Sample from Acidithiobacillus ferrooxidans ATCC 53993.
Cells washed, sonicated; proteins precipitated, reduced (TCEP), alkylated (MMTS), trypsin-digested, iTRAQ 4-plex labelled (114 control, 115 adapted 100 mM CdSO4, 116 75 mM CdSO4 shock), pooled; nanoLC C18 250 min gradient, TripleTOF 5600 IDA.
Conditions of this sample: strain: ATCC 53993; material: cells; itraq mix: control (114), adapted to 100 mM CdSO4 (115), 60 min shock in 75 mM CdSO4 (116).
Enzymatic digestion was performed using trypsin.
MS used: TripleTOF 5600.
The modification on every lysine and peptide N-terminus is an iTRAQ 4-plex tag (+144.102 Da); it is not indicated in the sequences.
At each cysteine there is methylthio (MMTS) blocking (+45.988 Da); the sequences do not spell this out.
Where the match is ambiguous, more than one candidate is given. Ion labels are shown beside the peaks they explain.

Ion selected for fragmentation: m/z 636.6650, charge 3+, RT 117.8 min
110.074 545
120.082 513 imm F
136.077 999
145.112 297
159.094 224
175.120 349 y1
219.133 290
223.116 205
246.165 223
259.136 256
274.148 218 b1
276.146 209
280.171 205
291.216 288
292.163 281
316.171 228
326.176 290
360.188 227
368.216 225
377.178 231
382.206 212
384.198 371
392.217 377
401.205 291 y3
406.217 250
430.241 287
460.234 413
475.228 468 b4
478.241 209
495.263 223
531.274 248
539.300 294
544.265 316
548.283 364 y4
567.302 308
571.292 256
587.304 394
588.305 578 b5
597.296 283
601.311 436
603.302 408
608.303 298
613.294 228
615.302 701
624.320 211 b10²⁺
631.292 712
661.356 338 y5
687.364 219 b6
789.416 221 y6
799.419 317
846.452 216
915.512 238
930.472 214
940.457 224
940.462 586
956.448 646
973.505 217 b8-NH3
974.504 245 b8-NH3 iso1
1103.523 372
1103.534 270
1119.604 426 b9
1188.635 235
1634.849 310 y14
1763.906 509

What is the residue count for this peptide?
It contains 15 residues.

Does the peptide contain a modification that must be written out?
Modifications to report: none.

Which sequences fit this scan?
EGSGLVRFEQLFPER
ID confidence: confident, 99%

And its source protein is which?
1-deoxy-D-xylulose-5-phosphate synthase (dxs, A0A2W1KL12), residues 342 to 356.

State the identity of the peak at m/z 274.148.
Peak at m/z 274.148, assigned b1: the first residue (E), charge 1+.